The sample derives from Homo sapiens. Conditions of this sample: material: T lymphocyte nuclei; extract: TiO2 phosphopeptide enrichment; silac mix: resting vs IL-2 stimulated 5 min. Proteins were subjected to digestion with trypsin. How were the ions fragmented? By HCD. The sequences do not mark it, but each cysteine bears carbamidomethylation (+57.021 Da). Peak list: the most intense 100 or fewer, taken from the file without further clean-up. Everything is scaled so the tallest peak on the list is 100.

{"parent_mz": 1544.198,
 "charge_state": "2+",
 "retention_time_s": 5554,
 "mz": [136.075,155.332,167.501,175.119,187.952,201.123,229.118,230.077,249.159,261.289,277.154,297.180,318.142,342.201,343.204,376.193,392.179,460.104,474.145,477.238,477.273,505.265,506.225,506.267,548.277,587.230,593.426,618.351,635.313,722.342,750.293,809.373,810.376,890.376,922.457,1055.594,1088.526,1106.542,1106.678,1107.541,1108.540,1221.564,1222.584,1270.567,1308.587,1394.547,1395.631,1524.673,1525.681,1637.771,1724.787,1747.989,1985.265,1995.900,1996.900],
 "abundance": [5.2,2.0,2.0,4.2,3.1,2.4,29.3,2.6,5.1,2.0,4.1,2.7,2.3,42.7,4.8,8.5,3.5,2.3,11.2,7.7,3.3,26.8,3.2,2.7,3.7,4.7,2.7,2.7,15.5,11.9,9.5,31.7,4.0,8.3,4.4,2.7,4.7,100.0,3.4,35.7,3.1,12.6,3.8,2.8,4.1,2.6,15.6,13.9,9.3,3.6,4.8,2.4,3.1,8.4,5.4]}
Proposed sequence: DLIYINDEDPSSSIESSDPSLSSSATSNR picked at isotope +1 (75%) / DLIYIN(deam)DEDPSSSIESSDPSLSSSATSNR (10%)
The 1 Da shift has two readings: isotope or deamidation.
Protein match: ETS-related transcription factor Elf-1 (ELF1, P32519)
Location: 295-323
Taxon: Homo sapiens
Peaks accounted for (top candidate): 136.075: Imm-Y, 175.119: y1, 201.123: a2, 229.118: b2, 230.077: int. ND, 249.159: int. IY-CO, 277.154: int. IY, 342.201: b3, 343.204: b3 isotope, 376.193: y3, 474.145: int. NDED, 477.238: y4, 477.273: a4, 505.265: b4, 506.225: int. YIND, 506.267: b4 isotope, 548.277: y5, 618.351: b5, 635.313: y6, 722.342: y7, 809.373: y8, 810.376: y8 isotope, 922.457: y9, 1088.526: y11-H2O, 1106.542: y11, 1107.541: y11 isotope, 1108.540: y11 2nd isotope, 1221.564: y12, 1395.631: y14, 1524.673: y15, 1525.681: y15 isotope, 1637.771: y16, 1724.787: y17, 1995.900: y20, 1996.900: y20 isotope